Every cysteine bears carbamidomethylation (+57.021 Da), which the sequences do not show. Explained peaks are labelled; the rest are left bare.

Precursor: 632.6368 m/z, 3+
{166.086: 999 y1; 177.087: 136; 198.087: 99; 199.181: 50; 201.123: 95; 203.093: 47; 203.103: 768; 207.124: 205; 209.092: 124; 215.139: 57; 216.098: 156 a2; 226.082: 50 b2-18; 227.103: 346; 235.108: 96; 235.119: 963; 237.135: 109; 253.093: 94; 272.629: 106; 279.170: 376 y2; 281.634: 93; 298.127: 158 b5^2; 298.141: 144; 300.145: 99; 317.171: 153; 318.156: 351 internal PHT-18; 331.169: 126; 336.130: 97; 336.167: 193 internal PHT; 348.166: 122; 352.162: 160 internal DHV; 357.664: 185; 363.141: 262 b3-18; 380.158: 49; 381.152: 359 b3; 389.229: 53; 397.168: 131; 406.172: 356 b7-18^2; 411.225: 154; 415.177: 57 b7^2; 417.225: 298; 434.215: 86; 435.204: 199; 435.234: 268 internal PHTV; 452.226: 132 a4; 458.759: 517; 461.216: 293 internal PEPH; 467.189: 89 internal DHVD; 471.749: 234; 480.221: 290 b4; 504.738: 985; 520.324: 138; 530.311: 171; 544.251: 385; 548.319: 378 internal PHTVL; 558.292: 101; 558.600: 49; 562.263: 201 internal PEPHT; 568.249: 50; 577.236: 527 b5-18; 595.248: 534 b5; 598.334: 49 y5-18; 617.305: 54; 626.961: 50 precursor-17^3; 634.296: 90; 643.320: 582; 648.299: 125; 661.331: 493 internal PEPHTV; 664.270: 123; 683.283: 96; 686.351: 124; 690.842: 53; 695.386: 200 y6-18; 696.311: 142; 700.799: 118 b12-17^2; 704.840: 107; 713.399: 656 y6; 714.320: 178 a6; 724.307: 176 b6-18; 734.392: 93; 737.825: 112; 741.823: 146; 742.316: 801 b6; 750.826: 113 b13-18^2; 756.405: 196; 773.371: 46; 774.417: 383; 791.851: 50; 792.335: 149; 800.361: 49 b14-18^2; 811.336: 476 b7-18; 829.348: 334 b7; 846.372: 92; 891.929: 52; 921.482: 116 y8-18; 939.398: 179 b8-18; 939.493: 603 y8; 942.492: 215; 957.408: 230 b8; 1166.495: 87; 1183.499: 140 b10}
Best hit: QDHVDFSQPEPHTVLF (high)
Modifications: none
Share of listed intensity explained: 50%
Backbone bonds with an ion: 9 of 15
Measured neutral mass: 1894.889 Da
Residues whose order the peaks leave open: Q1-H3, P9-E10, P11-V14

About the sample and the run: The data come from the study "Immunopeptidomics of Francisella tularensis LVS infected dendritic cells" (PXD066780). No digest: the peptides were measured without adding a protease. Instrument for these spectra: Q Exactive.